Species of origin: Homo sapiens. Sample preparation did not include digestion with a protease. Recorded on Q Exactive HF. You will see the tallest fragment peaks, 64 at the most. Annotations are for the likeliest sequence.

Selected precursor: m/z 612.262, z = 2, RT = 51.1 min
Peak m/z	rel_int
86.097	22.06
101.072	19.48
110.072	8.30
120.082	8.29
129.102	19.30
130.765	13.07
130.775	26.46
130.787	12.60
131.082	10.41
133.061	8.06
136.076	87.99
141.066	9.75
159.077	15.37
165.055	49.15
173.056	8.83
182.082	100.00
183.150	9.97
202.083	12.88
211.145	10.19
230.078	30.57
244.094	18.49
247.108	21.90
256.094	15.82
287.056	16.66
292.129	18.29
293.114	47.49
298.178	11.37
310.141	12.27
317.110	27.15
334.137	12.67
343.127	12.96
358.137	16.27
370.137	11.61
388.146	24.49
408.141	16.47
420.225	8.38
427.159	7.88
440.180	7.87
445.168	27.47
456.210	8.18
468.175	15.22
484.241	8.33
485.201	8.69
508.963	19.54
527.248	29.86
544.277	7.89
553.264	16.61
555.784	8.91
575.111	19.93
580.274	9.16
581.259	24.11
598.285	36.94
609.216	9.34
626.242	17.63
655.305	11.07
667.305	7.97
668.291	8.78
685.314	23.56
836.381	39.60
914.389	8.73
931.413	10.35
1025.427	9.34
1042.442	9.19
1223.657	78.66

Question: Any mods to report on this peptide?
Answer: No modifications to list.

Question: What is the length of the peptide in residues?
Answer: A total of 12 residues.

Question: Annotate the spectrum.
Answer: 86.097 -> immonium L/I, 101.072 -> immonium Q, 131.082 -> a2, 136.076 -> immonium Y, 141.066 -> b2-18, 159.077 -> b2, 173.056 -> internal-GD, 182.082 -> y1, 183.150 -> internal-PL-28, 202.083 -> internal-SGG, 211.145 -> internal-PL, 230.078 -> internal-DN, 244.094 -> internal-DQ, 256.094 -> b3-18, 292.129 -> y2-18, 293.114 -> y2-17, 298.178 -> internal-PLS, 310.141 -> y2, 317.110 -> internal-SGGD, 358.137 -> internal-GGDQ, 370.137 -> b4-18, 388.146 -> b4, 408.141 -> y3-17, 468.175 -> b5-17, 485.201 -> b5, 527.248 -> internal-PLSGGD, 580.274 -> b6-18, 581.259 -> b6-17, 598.285 -> b6, 609.216 -> y6-17, 626.242 -> y6, 667.305 -> b7-18, 668.291 -> b7-17, 685.314 -> b7, 836.381 -> y8, 914.389 -> b10, 1025.427 -> b11-17, 1042.442 -> b11

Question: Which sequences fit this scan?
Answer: GTDNPLSGGDQY 0.99

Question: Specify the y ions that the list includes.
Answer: y1, y2, y6 and y8.

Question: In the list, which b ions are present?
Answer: b2, b4, b5, b6, b7, b10 and b11.

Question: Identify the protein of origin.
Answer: X-ray repair cross-complementing protein 5 (XRCC5, P13010), residues 63 to 74.